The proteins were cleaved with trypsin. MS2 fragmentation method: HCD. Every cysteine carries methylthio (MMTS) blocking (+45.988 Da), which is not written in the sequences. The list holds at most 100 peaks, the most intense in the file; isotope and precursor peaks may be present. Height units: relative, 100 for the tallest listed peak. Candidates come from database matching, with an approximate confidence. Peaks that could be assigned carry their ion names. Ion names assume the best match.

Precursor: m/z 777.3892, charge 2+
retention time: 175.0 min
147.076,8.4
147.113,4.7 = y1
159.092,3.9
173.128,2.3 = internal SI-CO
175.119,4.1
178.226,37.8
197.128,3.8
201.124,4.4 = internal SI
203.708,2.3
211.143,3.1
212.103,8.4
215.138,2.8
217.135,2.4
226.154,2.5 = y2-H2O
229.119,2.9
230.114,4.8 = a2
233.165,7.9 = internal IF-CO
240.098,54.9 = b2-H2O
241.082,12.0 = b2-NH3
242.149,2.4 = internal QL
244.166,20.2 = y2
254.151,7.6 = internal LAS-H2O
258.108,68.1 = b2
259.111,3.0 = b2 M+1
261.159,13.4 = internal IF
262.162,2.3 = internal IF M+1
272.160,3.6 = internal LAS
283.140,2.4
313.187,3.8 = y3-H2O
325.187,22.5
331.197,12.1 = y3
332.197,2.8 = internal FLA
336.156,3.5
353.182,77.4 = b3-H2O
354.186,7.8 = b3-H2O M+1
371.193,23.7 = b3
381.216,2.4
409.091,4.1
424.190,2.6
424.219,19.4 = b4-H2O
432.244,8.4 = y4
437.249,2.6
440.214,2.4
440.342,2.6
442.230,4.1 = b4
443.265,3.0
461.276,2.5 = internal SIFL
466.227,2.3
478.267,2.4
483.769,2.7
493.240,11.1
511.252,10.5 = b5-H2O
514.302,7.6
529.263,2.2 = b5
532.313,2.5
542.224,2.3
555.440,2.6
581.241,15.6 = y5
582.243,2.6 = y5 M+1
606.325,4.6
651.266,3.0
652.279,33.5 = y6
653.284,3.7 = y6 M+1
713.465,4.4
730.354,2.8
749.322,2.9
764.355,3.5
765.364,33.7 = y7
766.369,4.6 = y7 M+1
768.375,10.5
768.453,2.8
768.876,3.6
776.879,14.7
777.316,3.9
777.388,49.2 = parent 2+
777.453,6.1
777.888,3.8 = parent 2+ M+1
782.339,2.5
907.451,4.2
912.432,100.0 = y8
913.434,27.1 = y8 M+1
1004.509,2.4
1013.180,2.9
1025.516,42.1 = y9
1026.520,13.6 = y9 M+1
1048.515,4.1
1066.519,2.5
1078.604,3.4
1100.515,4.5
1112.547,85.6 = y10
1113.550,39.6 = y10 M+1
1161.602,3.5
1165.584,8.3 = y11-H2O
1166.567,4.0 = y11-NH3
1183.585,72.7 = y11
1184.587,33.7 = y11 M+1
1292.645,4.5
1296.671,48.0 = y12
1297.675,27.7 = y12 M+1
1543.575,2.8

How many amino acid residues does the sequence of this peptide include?
Peptide length = 14 residues.

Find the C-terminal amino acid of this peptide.
Lysine, written K.

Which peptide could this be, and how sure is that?
EQLASIFLACTSPK
Confidence in the match: confident, 99%

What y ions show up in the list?
y1, y2, y3, y4, y5, y6, y7, y8, y9, y10, y11 and y12.

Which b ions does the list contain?
b2, b3, b4 and b5.

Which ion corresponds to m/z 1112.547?
The signal at m/z 1112.547 corresponds to y10, namely the last 10 residues (SIFLACTSPK), charge 1+.